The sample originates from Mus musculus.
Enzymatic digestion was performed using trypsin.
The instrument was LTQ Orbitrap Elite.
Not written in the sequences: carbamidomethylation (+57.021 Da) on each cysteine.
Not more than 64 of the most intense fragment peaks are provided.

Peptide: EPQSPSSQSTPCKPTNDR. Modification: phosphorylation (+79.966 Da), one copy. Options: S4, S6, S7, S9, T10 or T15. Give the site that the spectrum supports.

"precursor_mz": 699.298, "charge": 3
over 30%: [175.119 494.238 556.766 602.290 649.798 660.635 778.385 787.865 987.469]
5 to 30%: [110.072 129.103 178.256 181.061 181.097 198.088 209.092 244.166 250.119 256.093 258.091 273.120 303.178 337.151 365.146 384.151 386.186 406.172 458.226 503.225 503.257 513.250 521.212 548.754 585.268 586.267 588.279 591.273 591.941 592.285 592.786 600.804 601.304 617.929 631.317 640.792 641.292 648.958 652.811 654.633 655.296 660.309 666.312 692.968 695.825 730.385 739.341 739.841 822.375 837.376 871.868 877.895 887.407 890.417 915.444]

Looking at y13^2 at 739.341 and y14^2 at 787.865, the match is with S4, not with S6. The ion evidence from y12^2 at 695.825, y13^2 at 739.341 and y14^2 at 787.865 matches a modified S4 and not a modification on S7. Ion(s) y12^2 at 695.825, y13^2 at 739.341 and y14^2 at 787.865: match for S4, no match for S9. Site assignment: S4 (EPQS(+79.97)PSSQSTPCKPTNDR).

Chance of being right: 0.99
Ion assignments:
175.12	y1
209.09	b2-H2O
273.12	y2-NH3
337.15	b3-H2O
386.19	internal PCK
494.24	y8^2
585.27	y5-NH3
588.28	y10^2
602.29	y5
695.83	y12^2
730.39	y6
739.34	y13^2
739.84	y13^2 M+1
787.87	y14^2
822.38	y15-H3PO4^2
890.42	y7
987.47	y8